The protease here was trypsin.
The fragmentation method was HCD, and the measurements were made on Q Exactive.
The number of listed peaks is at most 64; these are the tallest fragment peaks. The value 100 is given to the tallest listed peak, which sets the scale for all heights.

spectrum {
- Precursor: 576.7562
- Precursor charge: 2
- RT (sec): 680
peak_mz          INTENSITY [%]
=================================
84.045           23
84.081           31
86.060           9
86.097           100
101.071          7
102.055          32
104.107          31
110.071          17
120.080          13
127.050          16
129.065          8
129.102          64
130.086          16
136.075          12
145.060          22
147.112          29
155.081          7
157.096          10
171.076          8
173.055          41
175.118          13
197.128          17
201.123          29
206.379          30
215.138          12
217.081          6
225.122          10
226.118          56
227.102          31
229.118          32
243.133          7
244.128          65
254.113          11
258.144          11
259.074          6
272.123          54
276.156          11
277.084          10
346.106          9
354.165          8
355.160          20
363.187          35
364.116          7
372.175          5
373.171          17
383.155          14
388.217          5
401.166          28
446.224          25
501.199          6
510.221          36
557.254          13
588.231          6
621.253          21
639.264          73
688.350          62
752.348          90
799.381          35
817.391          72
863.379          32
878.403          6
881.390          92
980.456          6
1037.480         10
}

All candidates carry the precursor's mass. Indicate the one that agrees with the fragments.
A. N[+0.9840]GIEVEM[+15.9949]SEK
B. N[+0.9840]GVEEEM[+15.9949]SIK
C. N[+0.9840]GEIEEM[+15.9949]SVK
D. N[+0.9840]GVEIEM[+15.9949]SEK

N[+0.9840]GVEIEM[+15.9949]SEK (D). Ion types: b and y; matched: 8 for A, 8 for B, 4 for C and 12 for D.

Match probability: 99%
Peak annotations:
immonium E-H2O: 84.045
immonium K-NH3: 84.081
immonium L/I: 86.097
immonium E: 102.055
y1-H2O: 129.102
y1-NH3: 130.086
a2: 145.060
y1: 147.112
internal-GV: 157.096
b2: 173.055
internal-VE-CO: 201.123
internal-EI-CO: 215.138
internal-SE: 217.081
internal-EI-H2O: 225.122
internal-VE: 229.118
internal-EI: 243.133
a3: 244.128
b3-H2O: 254.113
y2-H2O: 258.144
internal-EM[+15.9949]-H2O: 259.074
b3: 272.123
y2: 276.156
internal-EM[+15.9949]: 277.084
internal-EM[+15.9949]S-H2O: 346.106
internal-EIE-H2O: 354.165
y3: 363.187
internal-EM[+15.9949]S: 364.116
internal-EIE: 372.175
a4: 373.171
b4-H2O: 383.155
b4: 401.166
y4-CH4SO: 446.224
y4: 510.221
y5-H2O: 621.253
y5: 639.264
y6-CH4SO: 688.350
y6: 752.348
y7-CH4SO: 817.391
y7-H2O: 863.379
y7: 881.390
y8: 980.456
y9: 1037.480